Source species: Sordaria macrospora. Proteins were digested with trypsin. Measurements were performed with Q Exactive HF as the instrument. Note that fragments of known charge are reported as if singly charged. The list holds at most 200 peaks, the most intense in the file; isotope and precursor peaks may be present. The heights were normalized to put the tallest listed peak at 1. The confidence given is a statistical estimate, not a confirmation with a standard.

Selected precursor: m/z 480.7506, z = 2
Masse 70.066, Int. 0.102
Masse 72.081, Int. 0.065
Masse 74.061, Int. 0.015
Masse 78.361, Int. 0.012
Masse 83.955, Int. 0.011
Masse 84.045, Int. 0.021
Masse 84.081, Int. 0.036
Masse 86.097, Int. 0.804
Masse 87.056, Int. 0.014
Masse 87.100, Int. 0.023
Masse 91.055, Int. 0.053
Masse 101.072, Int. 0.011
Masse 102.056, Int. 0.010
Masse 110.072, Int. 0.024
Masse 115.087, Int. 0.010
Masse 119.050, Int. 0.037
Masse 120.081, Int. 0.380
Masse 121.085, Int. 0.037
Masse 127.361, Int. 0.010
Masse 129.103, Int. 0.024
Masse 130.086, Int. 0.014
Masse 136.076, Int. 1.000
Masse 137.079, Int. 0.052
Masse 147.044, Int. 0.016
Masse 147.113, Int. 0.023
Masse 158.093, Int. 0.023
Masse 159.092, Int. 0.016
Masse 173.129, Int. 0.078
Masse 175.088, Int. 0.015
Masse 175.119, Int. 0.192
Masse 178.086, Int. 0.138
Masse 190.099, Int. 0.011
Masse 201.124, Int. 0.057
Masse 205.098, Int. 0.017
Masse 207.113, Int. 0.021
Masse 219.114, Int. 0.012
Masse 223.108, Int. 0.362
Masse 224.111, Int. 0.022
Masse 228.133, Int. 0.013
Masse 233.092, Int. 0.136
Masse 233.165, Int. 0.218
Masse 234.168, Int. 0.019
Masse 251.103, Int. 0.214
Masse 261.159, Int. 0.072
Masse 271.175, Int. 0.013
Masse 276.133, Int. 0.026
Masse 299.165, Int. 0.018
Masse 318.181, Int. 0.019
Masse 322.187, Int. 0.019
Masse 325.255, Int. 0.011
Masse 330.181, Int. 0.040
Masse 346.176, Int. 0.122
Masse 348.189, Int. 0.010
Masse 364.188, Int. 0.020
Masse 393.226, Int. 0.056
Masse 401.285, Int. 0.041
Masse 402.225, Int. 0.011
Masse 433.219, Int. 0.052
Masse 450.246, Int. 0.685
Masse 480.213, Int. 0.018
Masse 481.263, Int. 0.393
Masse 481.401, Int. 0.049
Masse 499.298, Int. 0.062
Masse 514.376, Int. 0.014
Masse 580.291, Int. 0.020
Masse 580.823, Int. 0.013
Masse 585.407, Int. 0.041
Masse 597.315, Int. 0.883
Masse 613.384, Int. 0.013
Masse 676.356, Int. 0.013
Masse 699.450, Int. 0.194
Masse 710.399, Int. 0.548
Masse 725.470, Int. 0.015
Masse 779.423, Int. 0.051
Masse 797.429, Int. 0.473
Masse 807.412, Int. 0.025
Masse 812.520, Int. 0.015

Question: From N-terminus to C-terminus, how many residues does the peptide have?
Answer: 8 residues in total.

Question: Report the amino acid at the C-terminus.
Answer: R = arginine.

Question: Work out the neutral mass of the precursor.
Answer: Take the m/z, subtract 1.00728, multiply what remains by 2, and you get 959.487 Da.

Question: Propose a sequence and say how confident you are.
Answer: YSLFGAFR (0.99)

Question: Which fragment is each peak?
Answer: imm. Y (136.076), y5 (597.315), imm. L/I (86.097), y4 (450.246), y6 (710.399), y7 (797.429), imm. F (120.081), a2 (223.108), internal LF-CO (233.165), b2 (251.103), y1 (175.119), b2-H2O (233.092), b3-H2O (346.176), internal SL-CO (173.129), internal LF (261.159), internal SL (201.124), y3 (393.226), y4-NH3 (433.219), imm. Y isotope (137.079), y7-H2O (779.423), imm. F isotope (121.085), internal FGA (276.133), y1-NH3 (158.093), imm. L/I isotope (87.100), a2 isotope (224.111), b3 (364.188), y5-NH3 (580.291), y2 (322.187), internal LF-CO isotope (234.168), internal LFG (318.181), internal FG (205.098), internal AF (219.114)

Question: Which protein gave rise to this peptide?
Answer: Asl1-like glycosyl hydrolase catalytic domain-containing protein (SMACR_07269, A0A8S8ZTB0), residues 251 to 258.

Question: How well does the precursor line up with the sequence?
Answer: Referenced to the computed m/z of 480.7505, the error is +0.2 ppm.